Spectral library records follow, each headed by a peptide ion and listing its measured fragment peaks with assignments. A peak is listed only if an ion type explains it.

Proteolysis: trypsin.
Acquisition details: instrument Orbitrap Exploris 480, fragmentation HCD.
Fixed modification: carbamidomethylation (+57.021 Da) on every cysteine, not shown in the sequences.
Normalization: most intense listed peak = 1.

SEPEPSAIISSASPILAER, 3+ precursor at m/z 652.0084
175.121|0.32 [y1]
189.087|0.55 [a2]
217.081|0.42 [b2]
349.713|0.31 [y6²⁺]
488.284|0.21 [y4]
698.423|0.97 [y6]
785.451|0.67 [y7]
811.378|0.29 [b8]
856.487|0.39 [y8]
943.514|1.00 [y9]
1030.552|0.71 [y10]
1143.637|0.20 [y11]
ID confidence: 0.90
Close rivals: PESEPSAIISSASPILAER [0.10]

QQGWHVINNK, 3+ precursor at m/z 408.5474
101.071|0.11 [a1]
110.071|0.31 [imm H]
129.102|1.00 [y1-H2O]
130.086|0.22 [y1-NH3]
147.113|0.34 [y1]
159.092|0.05 [imm W]
240.098|0.10 [b2-NH3]
261.156|0.08 [y2]
310.140|0.13 [b5-H2O²⁺]
359.674|0.06 [b6-H2O²⁺]
362.708|0.25 [y6²⁺]
375.199|0.12 [y3]
381.167|0.06 [internal GWH]
402.544|0.18 [parent-H2O³⁺]
402.879|0.20 [parent-H2O³⁺ iso1]
484.260|0.16 [y8²⁺]
488.283|0.20 [y4]
530.266|0.07 [b9-H2O²⁺]
539.777|0.20 [y9-NH3²⁺]
587.348|0.16 [y5]
619.274|0.08 [b5-H2O]
724.412|0.06 [y6]
ID confidence: 0.99

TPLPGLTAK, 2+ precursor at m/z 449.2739
129.102|0.45 [y1-H2O]
130.087|0.12 [y1-NH3]
147.113|0.24 [y1]
171.113|0.23 [a2]
199.108|0.26 [b2]
200.140|0.06 [y2-H2O]
201.124|0.12 [y2-NH3]
293.681|0.12 [y6²⁺]
312.192|0.12 [b3]
398.750|0.15 [y8²⁺]
489.302|0.07 [y5]
586.356|1.00 [y6]
699.440|0.23 [y7]
796.499|0.06 [y8]
ID confidence: 0.99

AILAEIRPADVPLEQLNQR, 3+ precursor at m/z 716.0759
102.055|0.12 [imm E]
157.133|0.97 [a2]
175.119|0.22 [y1]
183.149|0.20 [internal PL-CO]
185.128|0.62 [b2]
211.144|0.14 [internal PL]
298.211|0.15 [b3]
417.219|0.13 [y3]
499.274|0.52 [y8²⁺]
530.307|0.13 [y4]
658.364|0.21 [y5]
787.406|0.34 [y6]
824.960|0.25 [y14²⁺]
889.481|0.32 [y15²⁺]
900.492|0.23 [y7]
925.000|0.64 [y16²⁺]
981.541|1.00 [y17²⁺]
997.542|0.38 [y8]
1050.594|0.39 [b10]
1096.618|0.10 [y9]
1149.662|0.45 [b11]
ID confidence: 0.90

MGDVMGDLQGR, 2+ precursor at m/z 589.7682
101.071|0.15 [imm Q]
104.053|0.49 [imm M]
175.119|0.16 [y1]
189.069|0.13 [b2]
232.141|0.07 [y2]
304.096|0.76 [b3]
375.169|0.35 [a4]
403.163|0.14 [b4]
473.284|0.20 [y4]
645.331|0.87 [y6]
776.372|1.00 [y7]
875.440|0.25 [y8]
990.470|0.12 [y9]
1047.490|0.30 [y10]
ID confidence: 0.99